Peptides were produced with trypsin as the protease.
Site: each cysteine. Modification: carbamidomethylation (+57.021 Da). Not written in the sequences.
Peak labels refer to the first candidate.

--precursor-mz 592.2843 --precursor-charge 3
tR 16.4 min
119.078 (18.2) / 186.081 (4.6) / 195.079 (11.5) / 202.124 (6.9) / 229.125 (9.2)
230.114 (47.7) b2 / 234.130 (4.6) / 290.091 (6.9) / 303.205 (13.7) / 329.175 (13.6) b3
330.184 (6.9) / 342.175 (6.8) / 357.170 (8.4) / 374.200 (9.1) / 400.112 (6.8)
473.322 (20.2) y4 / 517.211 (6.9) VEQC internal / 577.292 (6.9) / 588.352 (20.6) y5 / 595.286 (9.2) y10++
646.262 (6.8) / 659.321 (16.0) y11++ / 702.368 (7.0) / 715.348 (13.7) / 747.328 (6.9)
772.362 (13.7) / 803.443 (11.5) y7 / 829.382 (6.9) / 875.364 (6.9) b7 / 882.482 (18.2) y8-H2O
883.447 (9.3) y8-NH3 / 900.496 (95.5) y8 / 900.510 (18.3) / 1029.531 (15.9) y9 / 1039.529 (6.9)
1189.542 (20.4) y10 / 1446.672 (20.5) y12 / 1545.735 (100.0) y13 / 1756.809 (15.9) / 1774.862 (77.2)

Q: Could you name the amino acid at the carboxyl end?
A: K, that is, lysine.

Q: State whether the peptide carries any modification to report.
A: No, none.

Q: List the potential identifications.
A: TQVEQCEPTNDAVRK (0.99)

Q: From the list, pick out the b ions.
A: b2, b3 and b7.

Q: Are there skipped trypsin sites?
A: 1; cleavage was missed after R14.

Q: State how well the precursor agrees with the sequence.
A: The theoretical value, m/z 592.2845, yields a relative error of -0.3 ppm.

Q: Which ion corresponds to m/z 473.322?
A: The identity of the m/z 473.322 peak is y4: the last 4 residues (AVRK), charge 1+.